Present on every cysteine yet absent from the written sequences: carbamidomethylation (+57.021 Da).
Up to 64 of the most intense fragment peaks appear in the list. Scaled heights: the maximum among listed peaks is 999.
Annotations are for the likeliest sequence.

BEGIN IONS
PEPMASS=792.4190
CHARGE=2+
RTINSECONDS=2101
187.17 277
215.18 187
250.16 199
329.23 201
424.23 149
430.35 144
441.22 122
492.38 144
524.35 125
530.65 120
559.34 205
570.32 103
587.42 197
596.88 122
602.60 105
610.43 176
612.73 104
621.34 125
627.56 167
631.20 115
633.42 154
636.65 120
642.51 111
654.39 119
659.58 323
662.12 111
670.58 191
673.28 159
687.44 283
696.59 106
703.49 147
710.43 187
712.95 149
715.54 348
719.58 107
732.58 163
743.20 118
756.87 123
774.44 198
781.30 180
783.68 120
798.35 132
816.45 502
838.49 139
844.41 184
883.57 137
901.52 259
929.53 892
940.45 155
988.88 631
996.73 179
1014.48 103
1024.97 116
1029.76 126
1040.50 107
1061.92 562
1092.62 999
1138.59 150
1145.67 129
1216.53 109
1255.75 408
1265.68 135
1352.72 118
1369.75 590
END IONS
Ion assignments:
y4	430.35
y5 +E	559.34
y6 +Q	687.44
y7 +E	816.45
y8 +I	929.53
y9 +Y	1092.62
y10 +Y	1255.75
y11 +N	1369.75
b2 +TL	215.18
b3 +N	329.23
b4 +Y	492.38
y11-NH3	1352.72
a2	187.17
precursor-H2O^2+	783.68
Leading candidate: TLNYYIEQEGLLK
Match probability: 99%
Modifications: none | Formula: C73H114N16O23 | Monoisotopic mass: 1582.8243 Da | Error: -0.5 ppm | Explained intensity: 38% | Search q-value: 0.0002

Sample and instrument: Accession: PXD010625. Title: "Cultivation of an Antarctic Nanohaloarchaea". The sample: run type: fraction series; organism: Candidatus Nanohaloarchaeum antarcticus with Halorubrum lacusprofundi (enrichment co-culture); material: cells (whole cell protein extract); extract: SDS-PAGE gel slice, in-gel trypsin digest; fraction: gel slice 95-175 kDa. Proteins were subjected to digestion with trypsin. For these measurements the instrument was Orbitrap Fusion Lumos. Fragment masses are of low resolution, good to about 0.5 m/z.